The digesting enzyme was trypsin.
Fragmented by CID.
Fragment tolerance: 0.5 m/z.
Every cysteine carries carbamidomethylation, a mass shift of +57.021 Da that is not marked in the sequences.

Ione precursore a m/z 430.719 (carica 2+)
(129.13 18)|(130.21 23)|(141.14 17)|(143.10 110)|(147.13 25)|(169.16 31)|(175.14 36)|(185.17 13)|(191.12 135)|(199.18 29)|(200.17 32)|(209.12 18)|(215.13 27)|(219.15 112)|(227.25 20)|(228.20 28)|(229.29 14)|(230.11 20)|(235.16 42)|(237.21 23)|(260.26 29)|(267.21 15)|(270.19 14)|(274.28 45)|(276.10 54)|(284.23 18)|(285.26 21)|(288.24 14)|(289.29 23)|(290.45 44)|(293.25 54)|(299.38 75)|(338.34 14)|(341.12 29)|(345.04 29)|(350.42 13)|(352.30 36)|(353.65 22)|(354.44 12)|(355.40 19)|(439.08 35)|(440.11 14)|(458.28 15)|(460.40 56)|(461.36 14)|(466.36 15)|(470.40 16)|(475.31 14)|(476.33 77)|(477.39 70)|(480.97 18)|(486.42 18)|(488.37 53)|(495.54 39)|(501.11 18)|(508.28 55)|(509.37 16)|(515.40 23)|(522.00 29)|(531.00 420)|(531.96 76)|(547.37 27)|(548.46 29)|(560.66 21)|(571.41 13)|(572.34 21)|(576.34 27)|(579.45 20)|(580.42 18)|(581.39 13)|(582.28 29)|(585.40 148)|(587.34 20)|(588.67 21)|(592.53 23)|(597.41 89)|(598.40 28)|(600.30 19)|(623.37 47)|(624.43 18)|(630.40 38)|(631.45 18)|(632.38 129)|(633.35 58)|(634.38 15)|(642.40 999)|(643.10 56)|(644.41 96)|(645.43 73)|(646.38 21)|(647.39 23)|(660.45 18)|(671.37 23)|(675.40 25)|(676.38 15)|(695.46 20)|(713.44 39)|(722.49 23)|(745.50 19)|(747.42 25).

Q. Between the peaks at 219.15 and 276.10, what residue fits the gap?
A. The gap equals 56.95 and corresponds to glycine (G), which has a residue mass of 57.02.

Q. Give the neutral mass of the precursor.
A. With 1.00728 as the proton mass, (m/z − 1.00728) × 2 = 859.423 Da.

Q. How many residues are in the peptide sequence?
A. Length: 8 residues.

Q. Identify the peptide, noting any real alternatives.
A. SMGPDVVR (good)

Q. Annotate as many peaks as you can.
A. y(1) 175.14, a(2) 191.12, b(2) 219.15, y(2) 274.28, b(3) 276.10, y(5) 585.40, b(6) 587.34, y(6) 642.40

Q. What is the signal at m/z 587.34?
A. The signal at m/z 587.34 is annotated b(6): the first 6 residues (SMGPDV), charge 1+.